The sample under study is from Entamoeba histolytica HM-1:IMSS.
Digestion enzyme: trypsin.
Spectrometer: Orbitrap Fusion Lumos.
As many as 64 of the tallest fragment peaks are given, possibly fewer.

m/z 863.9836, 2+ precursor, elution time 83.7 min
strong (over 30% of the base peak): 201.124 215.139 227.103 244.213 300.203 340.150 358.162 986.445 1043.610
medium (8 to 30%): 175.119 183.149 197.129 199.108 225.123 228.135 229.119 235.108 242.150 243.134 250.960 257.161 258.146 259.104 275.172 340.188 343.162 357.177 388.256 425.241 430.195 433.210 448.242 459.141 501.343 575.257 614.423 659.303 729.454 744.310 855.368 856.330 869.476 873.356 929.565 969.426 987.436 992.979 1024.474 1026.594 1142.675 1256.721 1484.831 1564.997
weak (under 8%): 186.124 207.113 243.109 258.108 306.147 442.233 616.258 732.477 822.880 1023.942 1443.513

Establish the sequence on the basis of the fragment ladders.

The precursor, m/z 863.9836 with charge state 2+, has neutral mass 1725.953 Da.

The y series is read from the C-terminus and starts from water plus a proton (19.018):
y2 275.172: +256.154 = a gap that fits K + Q (order open)
y3 388.256: +113.084 = L/I
y4 501.343: +113.087 = L/I
y5 614.423: +113.080 = L/I
y6 729.454: +115.031 = D
y8 929.565: +200.111 = a gap that fits L/I + S, or T + V (order open)
y9 1043.610: +114.045 = N
y10 1142.675: +99.065 = V
y11 1256.721: +114.046 = N
y13 1484.831: +228.110 = a gap that fits D + L/I, or E + V, or M + P (order open)
Mass difference, last y ion to MH+: 242.13 = a gap that fits E + L/I, or K + N (order open)

Start at 1.007 (a proton) and follow the b series from the N-terminus:
b2 243.134: +242.127 = a gap that fits E + L/I, or K + N (order open)
b3 358.162: +115.028 = D

The complement of y 1256.721 lies 113.08 from b 358.162: L/I

So far the sequence reads {242.127}DLNVN{200.111}DLLL{256.154}, with masses in place of the unread parts. Leu and Ile weigh the same, so both are written L.

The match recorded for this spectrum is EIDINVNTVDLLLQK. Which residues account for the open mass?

242.127 = EI (calculated 242.127)
200.111 = TV (calculated 200.116)
256.154 = QK (calculated 256.154)
Whole peptide: calculated 1725.951 Da, measured 1725.953.

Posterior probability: 0.99
Ions assigned: 340.150 [b3-H2O], 1043.610 [y9], 215.139 [a2], 358.162 [b3], 1142.675 [y10], 225.123 [b2-H2O], 1256.721 [y11], 343.162 [internal-DIN], 388.256 [y3], 729.454 [y6], 929.565 [y8], 1484.831 [y13], 501.343 [y4], 614.423 [y5], 257.161 [y2-H2O], 243.134 [b2], 1026.594 [y9-NH3], 275.172 [y2], 430.195 [internal-NTVD], 258.146 [y2-NH3], 442.233 [internal-DINV]